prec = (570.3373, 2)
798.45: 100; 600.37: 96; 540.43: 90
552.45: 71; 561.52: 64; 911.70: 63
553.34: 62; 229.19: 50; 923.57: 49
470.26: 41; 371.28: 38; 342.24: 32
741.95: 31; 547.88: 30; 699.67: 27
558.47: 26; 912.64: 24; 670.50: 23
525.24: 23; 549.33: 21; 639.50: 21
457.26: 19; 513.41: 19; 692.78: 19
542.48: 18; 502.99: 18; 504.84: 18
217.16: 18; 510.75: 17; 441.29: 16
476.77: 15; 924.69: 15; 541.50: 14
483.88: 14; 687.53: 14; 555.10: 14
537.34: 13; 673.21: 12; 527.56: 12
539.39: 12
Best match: ESGQVVVVLPL (prob. 0.98)
Modified residues: none | Formula: C52H90N12O16 | Calculated mass: 1138.6598 Da | Mass error: +0.2 ppm | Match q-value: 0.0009 | Neutral mass: 1138.660 Da
What each peak is:
229.19  y2
342.24  y3
441.29  y4
540.43  y5
639.50  y6
923.57  y9
217.16  b2
600.37  b6
798.45  b8
911.70  b9
561.52  p-H2O++
541.50  y5 13C
912.64  b9 13C
924.69  y9 13C

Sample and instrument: This sample is of Sus scrofa domesticus origin. Conditions of this sample: material: decellularized breast fatty tissue extracellular matrix. Proteolysis was carried out with trypsin. Data acquired on LTQ Orbitrap Elite. Expect fragment mass errors of up to 0.5 m/z.